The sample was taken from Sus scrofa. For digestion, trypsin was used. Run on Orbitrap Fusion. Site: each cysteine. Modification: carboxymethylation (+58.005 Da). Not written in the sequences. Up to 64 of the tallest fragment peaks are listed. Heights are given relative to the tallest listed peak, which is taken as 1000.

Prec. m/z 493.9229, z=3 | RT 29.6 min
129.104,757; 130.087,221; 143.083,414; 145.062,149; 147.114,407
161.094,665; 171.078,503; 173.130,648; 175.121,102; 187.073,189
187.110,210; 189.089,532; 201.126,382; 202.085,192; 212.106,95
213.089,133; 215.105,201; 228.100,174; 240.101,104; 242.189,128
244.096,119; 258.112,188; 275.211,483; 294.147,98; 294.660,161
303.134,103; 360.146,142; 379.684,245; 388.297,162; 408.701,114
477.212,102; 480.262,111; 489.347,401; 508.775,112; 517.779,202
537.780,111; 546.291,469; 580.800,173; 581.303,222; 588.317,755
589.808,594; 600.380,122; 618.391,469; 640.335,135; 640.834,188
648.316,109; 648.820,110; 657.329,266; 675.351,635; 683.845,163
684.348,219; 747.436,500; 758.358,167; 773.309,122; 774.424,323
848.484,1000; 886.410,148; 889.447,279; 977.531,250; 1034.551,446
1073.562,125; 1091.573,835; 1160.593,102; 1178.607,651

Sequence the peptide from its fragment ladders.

The precursor at m/z 493.9229, charge 3+, has a neutral mass of 1478.747 Da.

y series read C-terminus first; origin at water plus a proton (19.018):
y1 147.114: +128.096 = K
y2 275.211: +128.097 = K
y3 388.297: +113.086 = L/I
y4 489.347: +101.050 = T
y5 618.391: +129.044 = E
y6 747.436: +129.045 = E
y7 848.484: +101.048 = T
y8 977.531: +129.047 = E
y9 1034.551: +57.020 = G
y10 1091.573: +57.022 = G
y11 1178.607: +87.034 = S
Going from the last y ion to the whole peptide (MH+): 301.15 = an unresolved gap

Sequence with mass gaps: [301.15 Da]SGGETEETLKK. Each L may be isoleucine.

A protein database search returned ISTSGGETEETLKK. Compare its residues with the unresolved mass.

- IST: calculated 301.164, observed 301.15
The whole peptide comes to 1478.746 Da, against 1478.747 measured.

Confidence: 99%
Fragment assignments: y1+ 147.114; y2+ 275.211; y3+ 388.297; y4+ 489.347; y5+ 618.391; y6+ 747.436; y7+ 848.484; y8+ 977.531; y9+ 1034.551; y9++ 517.779; y10+ 1091.573; y10++ 546.291; y11+ 1178.607; y11++ 589.808; y12++ 640.335; y13++ 683.845; b2+ 201.126; y1-H2O+ 129.104; y1-NH3+ 130.087; y5-H2O+ 600.380; y8-H2O++ 480.262; y9-H2O++ 508.775; y10-H2O+ 1073.562; y10-NH3++ 537.780; y11-H2O+ 1160.593; y11-H2O++ 580.800; a2+ 173.130; internal SG 145.062; internal ST-CO 161.094; internal ST-H2O 171.078; internal GE 187.073; internal ST 189.089; internal SGG 202.085; internal LK 242.189; internal GGE 244.096; internal TSGG 303.134; internal ETE 360.146; y11-H2O++ iso1 581.303; y12++ iso1 640.834; y13++ iso1 684.348
Probably mixed in: VDVSPTSQR (2+), giving y1+ 175.121; b2+ 215.105; y5+ 588.317; y6+ 675.351; y7+ 774.424; y8+ 889.447